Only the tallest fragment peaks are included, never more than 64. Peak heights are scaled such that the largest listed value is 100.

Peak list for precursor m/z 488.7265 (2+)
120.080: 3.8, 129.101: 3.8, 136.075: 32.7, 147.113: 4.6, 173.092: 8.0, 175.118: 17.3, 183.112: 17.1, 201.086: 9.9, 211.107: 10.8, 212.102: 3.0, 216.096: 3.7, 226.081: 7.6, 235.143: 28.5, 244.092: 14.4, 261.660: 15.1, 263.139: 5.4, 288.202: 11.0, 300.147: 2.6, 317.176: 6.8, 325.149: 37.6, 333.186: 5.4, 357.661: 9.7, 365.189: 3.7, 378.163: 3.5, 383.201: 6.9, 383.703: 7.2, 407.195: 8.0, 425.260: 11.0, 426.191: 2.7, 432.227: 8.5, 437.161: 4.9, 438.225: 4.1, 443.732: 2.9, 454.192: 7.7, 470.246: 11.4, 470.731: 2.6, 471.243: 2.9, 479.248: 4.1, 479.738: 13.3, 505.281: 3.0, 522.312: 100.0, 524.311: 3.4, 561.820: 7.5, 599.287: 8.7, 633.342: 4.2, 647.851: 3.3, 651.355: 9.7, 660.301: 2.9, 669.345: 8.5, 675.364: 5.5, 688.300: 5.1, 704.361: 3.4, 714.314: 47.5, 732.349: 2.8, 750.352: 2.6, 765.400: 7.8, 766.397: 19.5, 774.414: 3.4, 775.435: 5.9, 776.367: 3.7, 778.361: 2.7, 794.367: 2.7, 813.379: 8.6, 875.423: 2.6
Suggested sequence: YVDEHGTR
Match probability: 0.99
Other candidates: -
Calculated mass: 975.4410 Da
Precursor mass error: -2.6 ppm
Intensity explained: 30%
Bonds covered: 6 of 7
From protein: Proteasome subunit beta type-8 (PSMB8, P28062)
Protein's organism: Homo sapiens
Cleavage: one end was not made by the enzyme
Order not fixed by the main ion series: G6-T7
Assignments:
* 136.075 = immonium Y
* 175.118 = y1
* 235.143 = a2
* 263.139 = b2
* 300.147 = y5^2
* 333.186 = y3
* 357.661 = y6^2
* 378.163 = b3
* 407.195 = y7^2
* 470.246 = y4
* 599.287 = y5
* 714.314 = y6
* 813.379 = y7

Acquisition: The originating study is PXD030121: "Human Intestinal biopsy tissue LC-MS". The biological material was derived from Homo sapiens. Sample details: material: colon biopsy tissue; clinical group: severe ulcerative colitis; treatment: none (no infliximab history). The proteins had been digested by trypsin. MS/MS on Orbitrap Exploris 480, fragmentation by HCD.